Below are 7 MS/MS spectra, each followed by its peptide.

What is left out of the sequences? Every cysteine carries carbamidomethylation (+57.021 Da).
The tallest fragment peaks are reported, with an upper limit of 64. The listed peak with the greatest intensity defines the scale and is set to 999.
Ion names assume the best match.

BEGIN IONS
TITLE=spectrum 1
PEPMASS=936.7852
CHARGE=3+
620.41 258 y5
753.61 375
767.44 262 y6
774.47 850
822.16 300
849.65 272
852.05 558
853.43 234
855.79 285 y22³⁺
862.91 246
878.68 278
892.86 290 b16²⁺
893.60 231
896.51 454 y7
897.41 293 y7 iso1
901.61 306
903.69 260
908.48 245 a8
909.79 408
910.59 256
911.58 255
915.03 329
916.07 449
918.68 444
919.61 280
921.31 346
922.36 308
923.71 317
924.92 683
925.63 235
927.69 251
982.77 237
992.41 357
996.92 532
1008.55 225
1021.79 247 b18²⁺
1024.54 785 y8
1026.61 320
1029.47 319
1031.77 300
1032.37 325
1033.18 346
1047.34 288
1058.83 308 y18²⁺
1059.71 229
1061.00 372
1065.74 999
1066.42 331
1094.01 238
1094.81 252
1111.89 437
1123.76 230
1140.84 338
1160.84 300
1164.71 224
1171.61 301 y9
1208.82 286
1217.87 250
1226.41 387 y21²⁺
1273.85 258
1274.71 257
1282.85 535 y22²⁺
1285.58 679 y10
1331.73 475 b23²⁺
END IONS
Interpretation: LMIGMFDKDNSGTINFQEFSSLWK (prob. 90%)
Precursor mass error: +1.4 ppm; Bond coverage: 10 of 23; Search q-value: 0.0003

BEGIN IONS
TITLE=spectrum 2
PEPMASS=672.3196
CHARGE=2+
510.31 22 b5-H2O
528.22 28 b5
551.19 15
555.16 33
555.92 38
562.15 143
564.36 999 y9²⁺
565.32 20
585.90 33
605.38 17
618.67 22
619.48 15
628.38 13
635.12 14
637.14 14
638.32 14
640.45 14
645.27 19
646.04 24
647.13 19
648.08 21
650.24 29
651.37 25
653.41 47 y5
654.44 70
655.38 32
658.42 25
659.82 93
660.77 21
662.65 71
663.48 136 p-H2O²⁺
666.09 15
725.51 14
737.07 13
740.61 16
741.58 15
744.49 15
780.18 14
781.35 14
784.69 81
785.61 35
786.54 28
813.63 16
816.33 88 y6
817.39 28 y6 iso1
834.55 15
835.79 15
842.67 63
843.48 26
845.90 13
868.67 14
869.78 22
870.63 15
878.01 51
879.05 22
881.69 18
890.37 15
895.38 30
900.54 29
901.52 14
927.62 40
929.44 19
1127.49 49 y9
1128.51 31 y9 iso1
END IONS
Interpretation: SEPTLYNNFMK (prob. 98%)
Precursor mass error: +1.4 ppm; Bond coverage: 3 of 10; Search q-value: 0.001

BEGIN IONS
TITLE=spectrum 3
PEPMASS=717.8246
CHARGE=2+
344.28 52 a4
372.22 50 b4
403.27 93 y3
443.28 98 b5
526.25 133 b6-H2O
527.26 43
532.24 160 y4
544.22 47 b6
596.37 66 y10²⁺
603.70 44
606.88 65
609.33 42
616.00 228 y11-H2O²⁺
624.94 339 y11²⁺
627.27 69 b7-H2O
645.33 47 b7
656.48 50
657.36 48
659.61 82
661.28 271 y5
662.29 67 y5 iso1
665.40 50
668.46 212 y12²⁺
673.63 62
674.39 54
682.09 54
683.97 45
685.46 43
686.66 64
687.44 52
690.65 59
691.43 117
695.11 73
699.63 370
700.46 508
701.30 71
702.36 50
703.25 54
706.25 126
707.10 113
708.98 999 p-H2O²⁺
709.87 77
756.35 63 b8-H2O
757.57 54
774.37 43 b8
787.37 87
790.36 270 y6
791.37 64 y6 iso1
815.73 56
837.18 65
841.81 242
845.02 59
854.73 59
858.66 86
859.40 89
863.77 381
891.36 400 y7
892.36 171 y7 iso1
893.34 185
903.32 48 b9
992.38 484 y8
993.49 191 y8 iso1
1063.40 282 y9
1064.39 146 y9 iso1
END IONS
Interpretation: VSGQATTEEENNR (prob. 99%)
Precursor mass error: -2.5 ppm; Bond coverage: 10 of 12; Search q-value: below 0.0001

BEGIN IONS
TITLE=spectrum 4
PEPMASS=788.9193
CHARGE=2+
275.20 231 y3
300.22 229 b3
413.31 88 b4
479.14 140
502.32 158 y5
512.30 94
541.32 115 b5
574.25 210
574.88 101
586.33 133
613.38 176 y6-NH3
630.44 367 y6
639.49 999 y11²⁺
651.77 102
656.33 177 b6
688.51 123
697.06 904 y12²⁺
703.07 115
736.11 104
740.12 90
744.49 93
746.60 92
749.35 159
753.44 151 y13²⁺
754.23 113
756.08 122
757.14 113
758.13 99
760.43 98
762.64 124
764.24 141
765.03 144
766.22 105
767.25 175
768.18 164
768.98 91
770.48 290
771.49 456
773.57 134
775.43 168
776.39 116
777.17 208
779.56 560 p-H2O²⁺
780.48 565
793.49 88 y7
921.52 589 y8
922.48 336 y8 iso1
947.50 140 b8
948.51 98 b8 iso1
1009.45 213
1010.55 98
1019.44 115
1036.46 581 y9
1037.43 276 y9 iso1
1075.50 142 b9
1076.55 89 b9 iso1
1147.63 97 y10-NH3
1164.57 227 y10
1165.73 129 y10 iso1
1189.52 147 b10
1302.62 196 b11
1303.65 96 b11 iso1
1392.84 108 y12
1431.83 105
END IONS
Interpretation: AIDLQDKYQNIGAK (prob. 99%)
Precursor mass error: -1.0 ppm; Bond coverage: 11 of 13; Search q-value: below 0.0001

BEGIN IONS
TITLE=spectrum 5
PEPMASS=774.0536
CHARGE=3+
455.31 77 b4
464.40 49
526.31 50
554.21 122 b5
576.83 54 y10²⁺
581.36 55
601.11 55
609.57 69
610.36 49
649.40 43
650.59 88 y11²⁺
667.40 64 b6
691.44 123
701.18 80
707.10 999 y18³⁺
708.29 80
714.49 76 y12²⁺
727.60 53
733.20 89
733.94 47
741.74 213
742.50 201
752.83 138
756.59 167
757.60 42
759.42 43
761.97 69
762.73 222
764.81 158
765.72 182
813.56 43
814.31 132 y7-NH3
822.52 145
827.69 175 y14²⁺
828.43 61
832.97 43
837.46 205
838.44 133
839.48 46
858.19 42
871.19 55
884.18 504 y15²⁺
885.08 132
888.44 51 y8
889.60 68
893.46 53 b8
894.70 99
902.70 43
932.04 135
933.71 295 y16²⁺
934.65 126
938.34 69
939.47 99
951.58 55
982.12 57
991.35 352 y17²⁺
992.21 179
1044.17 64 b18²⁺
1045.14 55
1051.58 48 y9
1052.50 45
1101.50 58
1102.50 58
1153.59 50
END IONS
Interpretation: SDHDVILLQFTYGSRPQESK (prob. 99%)
Precursor mass error: -4.5 ppm; Bond coverage: 11 of 19; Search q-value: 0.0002

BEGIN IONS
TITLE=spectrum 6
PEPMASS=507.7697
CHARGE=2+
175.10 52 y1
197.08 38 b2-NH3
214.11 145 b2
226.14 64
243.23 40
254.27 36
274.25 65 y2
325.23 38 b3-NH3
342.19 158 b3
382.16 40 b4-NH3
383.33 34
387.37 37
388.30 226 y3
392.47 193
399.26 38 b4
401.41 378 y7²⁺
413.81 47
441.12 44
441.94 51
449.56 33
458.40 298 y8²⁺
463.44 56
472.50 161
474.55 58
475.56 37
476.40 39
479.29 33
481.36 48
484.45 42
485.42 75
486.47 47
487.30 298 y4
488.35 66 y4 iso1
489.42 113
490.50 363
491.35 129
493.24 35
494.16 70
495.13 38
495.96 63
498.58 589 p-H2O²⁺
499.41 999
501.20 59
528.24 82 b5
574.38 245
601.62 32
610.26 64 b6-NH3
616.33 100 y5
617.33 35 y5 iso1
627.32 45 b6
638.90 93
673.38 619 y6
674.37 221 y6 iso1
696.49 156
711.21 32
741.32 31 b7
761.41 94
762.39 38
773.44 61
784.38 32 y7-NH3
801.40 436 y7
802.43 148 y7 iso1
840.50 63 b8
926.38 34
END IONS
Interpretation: VNQGEVNVR (prob. 99%)
Precursor mass error: -0.6 ppm; Bond coverage: 8 of 8; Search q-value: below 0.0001

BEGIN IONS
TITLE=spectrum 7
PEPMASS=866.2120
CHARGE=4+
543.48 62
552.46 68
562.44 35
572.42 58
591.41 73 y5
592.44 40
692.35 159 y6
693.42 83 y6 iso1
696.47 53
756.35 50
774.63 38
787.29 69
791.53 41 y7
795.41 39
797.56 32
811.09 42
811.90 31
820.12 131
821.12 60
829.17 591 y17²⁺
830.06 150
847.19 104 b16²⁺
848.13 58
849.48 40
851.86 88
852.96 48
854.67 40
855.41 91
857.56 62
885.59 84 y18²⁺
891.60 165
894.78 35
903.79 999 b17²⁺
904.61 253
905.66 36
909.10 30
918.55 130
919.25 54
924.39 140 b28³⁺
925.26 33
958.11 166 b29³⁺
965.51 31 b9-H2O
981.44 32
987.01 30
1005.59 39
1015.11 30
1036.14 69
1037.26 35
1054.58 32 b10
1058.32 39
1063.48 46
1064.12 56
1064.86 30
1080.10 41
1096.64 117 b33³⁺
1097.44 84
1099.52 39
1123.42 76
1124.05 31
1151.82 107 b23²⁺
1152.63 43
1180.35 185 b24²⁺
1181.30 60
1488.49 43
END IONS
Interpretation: KVEVTQINAAKPEGQVIPPASSGGPNTVTSTEVR (prob. 90%)
Precursor mass error: +0.8 ppm; Bond coverage: 9 of 33; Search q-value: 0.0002

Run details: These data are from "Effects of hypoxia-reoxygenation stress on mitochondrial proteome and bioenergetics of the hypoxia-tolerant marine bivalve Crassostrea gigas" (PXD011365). Sampled organism(s): Magallana gigas. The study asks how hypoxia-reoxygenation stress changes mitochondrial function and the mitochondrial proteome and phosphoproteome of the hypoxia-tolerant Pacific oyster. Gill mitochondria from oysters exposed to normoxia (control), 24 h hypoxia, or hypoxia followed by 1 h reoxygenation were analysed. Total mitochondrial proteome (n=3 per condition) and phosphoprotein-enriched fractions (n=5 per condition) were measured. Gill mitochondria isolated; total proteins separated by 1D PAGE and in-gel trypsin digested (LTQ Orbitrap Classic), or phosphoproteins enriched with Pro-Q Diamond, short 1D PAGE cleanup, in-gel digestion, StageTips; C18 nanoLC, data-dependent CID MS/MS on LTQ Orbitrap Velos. The protease used was trypsin. Fragment masses are of low resolution, good to about 0.5 m/z.